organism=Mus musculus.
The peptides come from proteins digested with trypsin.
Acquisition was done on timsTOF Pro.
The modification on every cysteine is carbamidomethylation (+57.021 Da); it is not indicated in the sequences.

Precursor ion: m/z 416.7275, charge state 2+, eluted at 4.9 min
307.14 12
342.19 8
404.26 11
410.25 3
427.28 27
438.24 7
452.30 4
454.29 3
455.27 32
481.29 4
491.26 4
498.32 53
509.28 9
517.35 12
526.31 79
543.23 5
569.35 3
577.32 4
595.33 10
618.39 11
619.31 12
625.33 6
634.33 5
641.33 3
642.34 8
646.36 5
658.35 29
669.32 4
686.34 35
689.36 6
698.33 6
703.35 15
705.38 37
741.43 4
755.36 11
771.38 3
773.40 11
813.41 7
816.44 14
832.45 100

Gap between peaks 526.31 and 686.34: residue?
Gap: 160.03 | Match: cysteine (C) with carbamidomethylation | Residue mass: 160.03

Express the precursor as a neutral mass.
Neutral mass = 2 × (m/z − 1.00728) = 831.440 Da.

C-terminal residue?
Lysine (K)

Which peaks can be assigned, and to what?
307.14 y2 | 342.19 b3 | 427.28 a4 | 438.24 b4-17 | 455.27 b4 | 491.26 y4 | 498.32 a5 | 509.28 b5-17 | 526.31 b5 | 658.35 a6 | 669.32 b6-17 | 686.34 b6 | 832.45 prec

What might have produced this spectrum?
RGQLACK
Match probability: 0.99